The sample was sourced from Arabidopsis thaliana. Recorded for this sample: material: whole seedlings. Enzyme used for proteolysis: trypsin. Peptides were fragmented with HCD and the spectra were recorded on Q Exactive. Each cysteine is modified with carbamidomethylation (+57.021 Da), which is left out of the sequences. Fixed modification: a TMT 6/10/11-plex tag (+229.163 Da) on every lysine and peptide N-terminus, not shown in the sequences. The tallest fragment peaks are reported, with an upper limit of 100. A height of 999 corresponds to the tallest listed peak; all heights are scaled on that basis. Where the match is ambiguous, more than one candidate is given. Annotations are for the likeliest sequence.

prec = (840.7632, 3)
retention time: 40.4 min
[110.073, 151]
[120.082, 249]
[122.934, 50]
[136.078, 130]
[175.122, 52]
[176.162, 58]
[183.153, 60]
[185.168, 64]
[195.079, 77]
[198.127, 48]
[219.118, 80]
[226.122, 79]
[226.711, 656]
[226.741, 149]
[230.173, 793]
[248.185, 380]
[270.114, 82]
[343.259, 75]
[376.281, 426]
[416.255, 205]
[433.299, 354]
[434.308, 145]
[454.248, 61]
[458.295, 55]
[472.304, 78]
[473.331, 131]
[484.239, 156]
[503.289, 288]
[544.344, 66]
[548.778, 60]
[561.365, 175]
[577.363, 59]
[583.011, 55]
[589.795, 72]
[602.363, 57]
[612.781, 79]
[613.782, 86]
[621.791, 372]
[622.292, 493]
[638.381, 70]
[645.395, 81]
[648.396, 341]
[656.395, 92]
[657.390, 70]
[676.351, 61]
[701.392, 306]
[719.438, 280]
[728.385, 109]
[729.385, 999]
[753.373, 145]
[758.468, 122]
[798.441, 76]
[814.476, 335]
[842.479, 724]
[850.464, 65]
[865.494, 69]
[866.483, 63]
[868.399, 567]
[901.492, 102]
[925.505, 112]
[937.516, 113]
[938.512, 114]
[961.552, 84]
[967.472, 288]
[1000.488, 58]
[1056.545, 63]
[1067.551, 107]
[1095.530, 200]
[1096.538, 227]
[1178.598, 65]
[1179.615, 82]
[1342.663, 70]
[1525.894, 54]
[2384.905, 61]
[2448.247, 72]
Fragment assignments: 136.08 = immonium Y; 230.17 = whole tag; 376.28 = y1; 433.30 = y2; 434.31 = y2 13C; 544.34 = y3-NH3; 561.37 = y3; 648.40 = y4; 719.44 = y5; 753.37 = b5; 850.46 = y6; 868.40 = b6; 937.52 = y7; 938.51 = y7 13C; 967.47 = b7; 1095.53 = b8; 1096.54 = b8 13C
Best hit: GYSSEDVQM(ox)VIESMASQGK 98%
Modified residues: oxidation on M9
Molecular formula: C100[13C]8H176N24[15N]2O38S2
Theoretical neutral mass: 2519.2289 Da
Precursor mass error: +15.4 ppm
Intensity explained: 34%
Cleavages seen: 11 of 18
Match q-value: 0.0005
Observed mass: 2519.268 Da